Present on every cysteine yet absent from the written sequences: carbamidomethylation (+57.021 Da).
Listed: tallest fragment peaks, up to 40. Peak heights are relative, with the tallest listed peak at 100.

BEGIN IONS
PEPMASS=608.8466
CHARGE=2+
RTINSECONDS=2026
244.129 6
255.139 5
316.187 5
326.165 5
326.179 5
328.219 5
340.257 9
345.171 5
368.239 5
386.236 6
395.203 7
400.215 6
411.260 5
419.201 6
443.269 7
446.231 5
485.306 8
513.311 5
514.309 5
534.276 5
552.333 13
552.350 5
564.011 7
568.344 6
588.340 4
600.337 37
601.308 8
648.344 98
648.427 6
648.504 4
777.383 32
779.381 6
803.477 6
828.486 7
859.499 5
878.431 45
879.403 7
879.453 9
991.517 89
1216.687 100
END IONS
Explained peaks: 803.48 (y7), 244.13 (b2), 513.31 (b5), 485.31 (a5), 600.34 (prec-NH3^2), 1216.69 (prec)
Proposed peptide: KDGLVPVFVDK
Posterior probability: 90%
Formula: C57H93N13O16
Calculated monoisotopic mass: 1215.6863 Da
Error: -6.3 ppm
Matched intensity: 27%
Cleavages seen: 3 of 10
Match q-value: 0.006
Residues the ladder does not order: K1-D2, G3-L4, P6-K11
Further peaks fit a co-eluting peptide: LILTEPGVGYR (2+, m/z 609.35): 340.26 (b3), 395.20 (y3), 648.34 (y6), 777.38 (y7), 878.43 (y8), 991.52 (y9)

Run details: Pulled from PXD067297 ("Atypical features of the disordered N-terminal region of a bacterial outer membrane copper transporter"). Sample from Caulobacter vibrioides NA1000. Experimental condition: strain: NA1000; medium: PYE. The digestion used trypsin. Instrument: timsTOF Pro.